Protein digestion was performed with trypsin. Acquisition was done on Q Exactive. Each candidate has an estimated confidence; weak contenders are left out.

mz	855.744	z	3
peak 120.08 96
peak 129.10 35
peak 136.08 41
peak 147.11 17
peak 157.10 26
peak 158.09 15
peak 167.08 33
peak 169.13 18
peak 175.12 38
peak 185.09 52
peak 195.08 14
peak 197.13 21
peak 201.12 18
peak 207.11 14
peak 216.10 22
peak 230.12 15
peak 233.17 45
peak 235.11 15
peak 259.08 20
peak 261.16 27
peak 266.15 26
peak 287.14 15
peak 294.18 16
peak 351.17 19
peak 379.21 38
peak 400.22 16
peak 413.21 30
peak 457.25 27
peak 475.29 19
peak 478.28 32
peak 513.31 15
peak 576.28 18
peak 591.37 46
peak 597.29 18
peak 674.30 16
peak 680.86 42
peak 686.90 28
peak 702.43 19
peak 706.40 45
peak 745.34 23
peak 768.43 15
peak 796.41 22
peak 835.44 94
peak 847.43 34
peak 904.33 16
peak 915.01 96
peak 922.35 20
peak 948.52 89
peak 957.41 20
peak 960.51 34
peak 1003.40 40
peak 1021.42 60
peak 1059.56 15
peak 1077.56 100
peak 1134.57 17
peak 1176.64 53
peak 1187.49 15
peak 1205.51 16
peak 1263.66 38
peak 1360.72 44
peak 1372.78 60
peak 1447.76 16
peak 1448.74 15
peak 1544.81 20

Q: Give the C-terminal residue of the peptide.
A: R = arginine.

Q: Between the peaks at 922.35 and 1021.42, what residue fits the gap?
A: Gap 99.07: valine (V), residue mass 99.07.

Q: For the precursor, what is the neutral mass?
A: First m/z − 1.00728, then × 3: 2564.210 Da.

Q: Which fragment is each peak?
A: 120.08 imm(F), 129.10 int(VG-CO), 157.10 int(VG), 158.09 y1-NH3, 167.08 int(PS-H2O), 169.13 int(VP-CO), 175.12 y1, 185.09 int(PS), 197.13 int(VP), 259.08 b2-H2O, 379.21 y3, 413.21 int(EVPS), 478.28 y4, 591.37 y5, 597.29 int(PSPSVE), 680.86 y12^2, 706.40 y6, 835.44 y7, 922.35 b8, 948.52 y8, 1003.40 b9-H2O, 1021.42 b9, 1059.56 y9-H2O, 1077.56 y9, 1176.64 y10, 1187.49 b11-H2O, 1205.51 b11, 1263.66 y11, 1360.72 y12, 1447.76 y13, 1544.81 y14

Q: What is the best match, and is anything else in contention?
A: EM(+15.99)ASDKDEVPSPSVEIEDIVGFR, very strong

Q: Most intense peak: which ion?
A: Ion: y9. m/z: 1077.56. Corresponds to the last 9 residues (EIEDIVGFR), charge 1+.

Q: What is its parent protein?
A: Insulin-degrading enzyme-like 1, peroxisomal (PXM16, O22941), residues 931 to 953 (shared; other genes: 1).

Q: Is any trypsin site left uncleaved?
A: 1 missed: after K6.